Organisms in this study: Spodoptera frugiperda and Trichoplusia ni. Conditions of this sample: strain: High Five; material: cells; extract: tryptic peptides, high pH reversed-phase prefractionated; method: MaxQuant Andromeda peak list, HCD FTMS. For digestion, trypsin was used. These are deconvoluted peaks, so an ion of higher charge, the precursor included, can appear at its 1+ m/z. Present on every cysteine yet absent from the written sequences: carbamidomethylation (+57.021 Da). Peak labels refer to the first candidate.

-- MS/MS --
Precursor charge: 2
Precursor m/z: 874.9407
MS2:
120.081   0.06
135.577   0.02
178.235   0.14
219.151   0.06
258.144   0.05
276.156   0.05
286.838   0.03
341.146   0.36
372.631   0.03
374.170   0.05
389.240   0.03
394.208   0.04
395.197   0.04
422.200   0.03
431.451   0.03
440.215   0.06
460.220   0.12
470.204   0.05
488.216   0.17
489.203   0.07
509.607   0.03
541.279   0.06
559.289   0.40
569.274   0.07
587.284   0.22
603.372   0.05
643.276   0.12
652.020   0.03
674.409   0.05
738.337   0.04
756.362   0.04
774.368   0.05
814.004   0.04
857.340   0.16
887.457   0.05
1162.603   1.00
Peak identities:
- y(10), 1162.603
- a(5), 559.289
- b(3), 341.146
- b(5), 587.284
- b(4), 488.216
- a(4), 460.220
- b(5)-H2O, 569.274
- imm. F, 120.081
- y(2), 276.156
- y(5), 603.372
- y(6), 674.409
- b(4)-H2O, 470.204
- int(PFE), 374.170
- y(2)-H2O, 258.144
- y(3), 389.240
Best candidate: KN[Ammonia-loss]DFVPFEDATLIEK (confidence 0.55)
Observed mass: 1747.867 Da